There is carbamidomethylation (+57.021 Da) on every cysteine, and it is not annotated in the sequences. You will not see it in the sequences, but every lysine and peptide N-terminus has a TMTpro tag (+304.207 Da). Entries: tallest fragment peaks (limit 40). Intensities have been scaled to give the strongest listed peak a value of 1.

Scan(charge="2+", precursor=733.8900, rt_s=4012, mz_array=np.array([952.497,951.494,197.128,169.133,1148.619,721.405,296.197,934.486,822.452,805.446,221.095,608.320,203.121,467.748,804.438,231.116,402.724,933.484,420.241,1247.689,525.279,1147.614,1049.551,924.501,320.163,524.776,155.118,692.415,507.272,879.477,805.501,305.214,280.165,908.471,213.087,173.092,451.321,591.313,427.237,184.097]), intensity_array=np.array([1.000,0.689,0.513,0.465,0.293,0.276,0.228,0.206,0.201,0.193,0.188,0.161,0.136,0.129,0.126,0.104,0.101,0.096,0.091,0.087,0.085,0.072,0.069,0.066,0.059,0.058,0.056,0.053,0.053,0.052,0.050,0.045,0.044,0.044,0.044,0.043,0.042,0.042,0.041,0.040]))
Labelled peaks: 221.095 is y2 +MA, 320.163 is y3 +V, 420.241 is b1 +D, 507.272 is b2 +S, 608.320 is b3 +T, 721.405 is b4 +L, 822.452 is b5 +T, 951.494 is b6 +E, 1147.614 is b8 +PV, 804.438 is b5-H2O, 933.484 is b6-H2O, 296.197 is internal-PVV, 427.237 is internal-PVVM, 305.214 is whole tag
Rank 1: DSTLTEPVVMA
Reliability: very high, 99%
Also possible: none in contention
Calculated mass: 1465.7659 Da | Intensity explained: 37% | Bond coverage: 8 of 10 | Protein: Serine/threonine-protein phosphatase 2A 56 kDa regulatory subunit gamma isoform (Ppp2r5c, Q60996) | Position in protein: 278-288 | Peptide ends: one end was not made by the enzyme | Stretches of unproven order: P7-V8, M10-A11

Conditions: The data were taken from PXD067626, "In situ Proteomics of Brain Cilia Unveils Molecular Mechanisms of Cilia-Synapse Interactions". The specimen is from Mus musculus. Sample conditions: extract: streptavidin-enriched biotinylated proteins; fraction: fraction 1. Digestion was done with trypsin. Fragmented by HCD.